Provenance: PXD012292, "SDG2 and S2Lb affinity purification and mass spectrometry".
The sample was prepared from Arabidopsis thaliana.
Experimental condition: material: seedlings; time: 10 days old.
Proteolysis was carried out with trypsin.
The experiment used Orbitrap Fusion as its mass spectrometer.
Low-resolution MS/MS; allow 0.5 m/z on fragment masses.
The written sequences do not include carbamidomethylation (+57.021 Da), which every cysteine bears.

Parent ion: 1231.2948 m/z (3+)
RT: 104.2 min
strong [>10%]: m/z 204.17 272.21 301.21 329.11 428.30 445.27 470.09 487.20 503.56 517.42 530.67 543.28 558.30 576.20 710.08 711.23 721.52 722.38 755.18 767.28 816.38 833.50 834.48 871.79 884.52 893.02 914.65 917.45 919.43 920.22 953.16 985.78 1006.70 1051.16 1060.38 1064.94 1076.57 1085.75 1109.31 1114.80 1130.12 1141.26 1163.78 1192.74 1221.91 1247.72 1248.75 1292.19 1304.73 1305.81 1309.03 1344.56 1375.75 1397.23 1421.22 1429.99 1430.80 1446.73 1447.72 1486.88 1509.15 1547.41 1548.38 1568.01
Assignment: SDIELYLGNAGTAMRPLTAAVTAAGGNASYVLDGVPR (prob. 99%)
Formula: C160H259N45O53S
Error: -1.4 ppm
Intensity explained: 39%
Backbone bonds with an ion: 11 of 36
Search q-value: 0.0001
Measured neutral mass: 3690.863 Da
Residues the ladder does not order: S1-E4, G8-T22, G26-L32, G34-V35, P36-R37
Peak labels: 272.21: y2, 428.30: y4, 445.27: b4, 503.56: y9^2 or b9^2, 543.28: y5, 558.30: b5, 721.52: b6, 722.38: b6+i, 816.38: b7-H2O, 834.48: b7, 1076.57: y10 or b10, 1114.80: b22-H2O^2, 1247.72: y12, 1304.73: y13, 1305.81: y13+i, 1309.03: y27^2 or b27^2, 1344.56: y28^2 or b28^2, 1375.75: y14, 1429.99: y30^2, 1446.73: y15, 1447.72: y15+i, 1568.01: y32^2